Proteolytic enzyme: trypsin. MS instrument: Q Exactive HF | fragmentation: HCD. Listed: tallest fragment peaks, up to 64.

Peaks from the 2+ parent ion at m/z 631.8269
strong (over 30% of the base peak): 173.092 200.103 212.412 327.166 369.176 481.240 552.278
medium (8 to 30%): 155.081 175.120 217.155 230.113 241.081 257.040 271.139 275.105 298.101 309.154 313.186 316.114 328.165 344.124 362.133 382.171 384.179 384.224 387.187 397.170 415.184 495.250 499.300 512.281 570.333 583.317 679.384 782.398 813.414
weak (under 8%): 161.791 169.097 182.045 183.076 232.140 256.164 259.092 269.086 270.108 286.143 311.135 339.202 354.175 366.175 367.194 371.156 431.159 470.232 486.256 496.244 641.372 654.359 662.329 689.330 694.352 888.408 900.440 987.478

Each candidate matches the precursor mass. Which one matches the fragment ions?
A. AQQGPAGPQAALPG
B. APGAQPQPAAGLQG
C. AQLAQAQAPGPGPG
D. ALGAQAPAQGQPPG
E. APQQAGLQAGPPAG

Choice C, AQLAQAQAPGPGPG. The b and y ion matches total 3 for A, 1 for B, 10 for C, 3 for D and 2 for E.

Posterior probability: 99%
Fragment annotation:
| m/z | ion |
|---|---|
| 173.092 | y2 +PG |
| 230.113 | y3 +G |
| 327.166 | y4 +P |
| 481.240 | y6 +PG |
| 552.278 | y7 +A |
| 200.103 | b2 +AQ |
| 313.186 | b3 +L |
| 384.224 | b4 +A |
| 512.281 | b5 +Q |
| 583.317 | b6 +A |
| 155.081 | y2-18 |
| 309.154 | y4-18 |
| 183.076 | b2-17 |
| 367.194 | b4-17 |
| 694.352 | b7-17 |
| 169.097 | int(AP) |
| 271.139 | int(AQA) |
| 354.175 | int(QAPG) |